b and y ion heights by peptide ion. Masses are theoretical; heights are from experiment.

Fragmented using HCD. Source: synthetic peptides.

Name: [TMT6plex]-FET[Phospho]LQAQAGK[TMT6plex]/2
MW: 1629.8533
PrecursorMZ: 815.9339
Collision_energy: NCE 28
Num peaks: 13
376.2757 53 y1
377.2386 41 b1
433.2972 56 y2
504.3343 55 y3
506.2812 50 b2
632.3929 34 y4
687.2952 6 b3
703.4300 100 y5
831.4886 63 y6
928.4379 25 b5
944.5726 69 y7
999.4750 12 b6
1127.5336 12 b7

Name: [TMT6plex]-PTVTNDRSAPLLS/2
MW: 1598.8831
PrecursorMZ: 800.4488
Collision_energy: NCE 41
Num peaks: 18
219.1339 17 y2
428.2707 58 b2
429.2708 23 y4
507.2825 56 b7++
527.3391 53 b3
550.7985 14 b8++
586.3171 21 b9++
628.3867 35 b4
634.8434 30 b10++
691.3855 49 b11++
742.4297 25 b5
743.4410 100 y7
747.9275 25 b12++
857.4566 62 b6
858.4680 26 y8
1073.5586 19 y10
1172.6270 13 y11
1273.6747 12 y12

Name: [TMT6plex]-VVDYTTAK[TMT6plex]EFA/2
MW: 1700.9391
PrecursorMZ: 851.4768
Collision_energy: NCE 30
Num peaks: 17
329.2386 72 b1
428.3070 33 b2
543.3340 100 b3
668.8975 34 b8++
706.3973 14 b4
723.4238 16 y4
733.4188 68 b9++
794.4610 16 y5
806.9530 44 b10++
807.4450 34 b5
895.5087 14 y6
908.4927 7 b6
979.5298 8 b7
996.5563 16 y7
1159.6196 39 y8
1274.6466 17 y9
1373.7150 22 y10

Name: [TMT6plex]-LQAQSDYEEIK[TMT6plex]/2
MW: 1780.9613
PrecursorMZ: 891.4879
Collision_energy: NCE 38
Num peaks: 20
343.2543 98 b1
376.2757 100 y1
471.3128 71 b2
489.3598 39 y2
542.3500 27 b3
618.4024 20 y3
670.4086 23 b4
747.4450 10 y4
757.4406 8 b5
872.4675 36 b6
910.5083 22 y5
1025.5353 5 y6
1035.5309 7 b7
1112.5673 10 y7
1164.5735 11 b8
1240.6259 3 y8
1293.6160 11 b9
1311.6630 5 y9
1406.7001 2 b10
1439.7216 2 y10

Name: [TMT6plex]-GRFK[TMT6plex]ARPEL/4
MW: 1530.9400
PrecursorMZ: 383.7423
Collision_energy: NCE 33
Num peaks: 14
132.1019 67 y1
222.1500 89 b2++
287.1917 17 b1
316.5446 89 b4+++
340.2236 72 b5+++
358.1973 44 y3
392.2573 39 b6+++
424.6082 11 b7+++
467.6224 17 b8+++
471.8003 72 y6++
509.8317 33 b5++
514.2984 22 y4
545.3345 100 y7++
585.3355 61 y5

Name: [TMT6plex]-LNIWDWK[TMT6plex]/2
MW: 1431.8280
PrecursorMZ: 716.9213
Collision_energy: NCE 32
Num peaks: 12
343.2543 26 b1
376.2757 15 y1
457.2972 25 b2
562.3550 100 y2
570.3813 28 b3
677.3820 19 y3
756.4606 11 b4
863.4613 30 y4
871.4875 85 b5
976.5453 10 y5
1057.5668 6 b6
1090.5883 25 y6

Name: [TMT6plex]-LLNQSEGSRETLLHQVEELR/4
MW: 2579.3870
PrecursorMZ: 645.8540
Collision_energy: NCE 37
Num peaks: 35
175.1190 14 y1
288.2030 27 y2
343.2543 13 b1
417.2456 7 y3
455.7407 20 y7++
456.2490 6 y11+++
456.3383 7 b2
512.2827 1 y8++
546.2882 22 y4
556.3005 1 y14+++
570.3813 9 b3
603.3336 7 b14+++
607.8382 2 b9++
619.3486 1 y10++
646.0198 10 b15+++
672.3595 4 b10++
679.0427 3 b16+++
698.4398 4 b4
722.0568 4 b17+++
722.8833 23 b11++
765.0710 3 b18+++
773.4152 43 y6
779.4254 65 b12++
805.4365 2 y13++
833.9472 5 y14++
835.9673 100 b13++
898.4685 3 y15++
904.4968 17 b14++
910.4741 12 y7
914.5145 4 b6
941.9845 4 y16++
1006.0138 1 y17++
1023.5582 3 y8
1063.0353 2 y18++
1119.5773 2 y19++

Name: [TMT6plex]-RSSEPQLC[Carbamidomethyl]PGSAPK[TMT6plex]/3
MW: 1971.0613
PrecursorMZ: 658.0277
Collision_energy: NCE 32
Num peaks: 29
237.1679 7 y2++
316.2025 2 y4++
345.1926 12 b4++
376.2757 8 y1
393.2396 36 y6++
457.7483 43 b6++
473.2549 11 y7++
473.3285 80 y2
514.2903 36 b7++
544.3656 15 y3
560.3354 1 b3
594.3057 91 b8++
631.3976 13 y4
642.3526 5 y10++
642.8320 3 b9++
671.3428 14 b10++
688.4191 20 y5
689.3780 13 b4
714.8588 17 b11++
750.3899 15 y12++
785.4719 100 y6
914.4893 14 b6
945.5025 14 y7
1027.5734 14 b7
1058.5865 3 y8
1187.6040 13 b8
1283.6979 2 y10
1341.6782 1 b10
1499.7474 2 b12

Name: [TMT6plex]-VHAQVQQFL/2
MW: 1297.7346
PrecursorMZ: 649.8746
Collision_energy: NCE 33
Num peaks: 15
132.1019 9 y1
279.1703 21 y2
329.2386 6 b1
333.2003 70 b4++
382.7345 52 b5++
407.2289 6 y3
446.7637 97 b6++
466.2975 17 b2
510.7930 100 b7++
537.3347 24 b3
584.3273 18 b8++
665.3932 60 b4
764.4617 53 b5
892.5202 41 b6
1020.5788 11 b7

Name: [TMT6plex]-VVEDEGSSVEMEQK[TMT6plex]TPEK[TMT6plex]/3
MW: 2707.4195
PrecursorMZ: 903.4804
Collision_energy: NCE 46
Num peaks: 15
329.2386 100 b1
376.2757 63 y1
428.3070 34 b2
505.3183 10 y2
557.3496 25 b3
602.3711 57 y3
659.3926 9 y7++
672.3766 58 b4
703.4188 15 y4
801.4192 16 b5
858.4406 17 b6
945.4727 12 b7
1032.5046 12 b8
1131.5731 5 b9
1260.6157 10 b10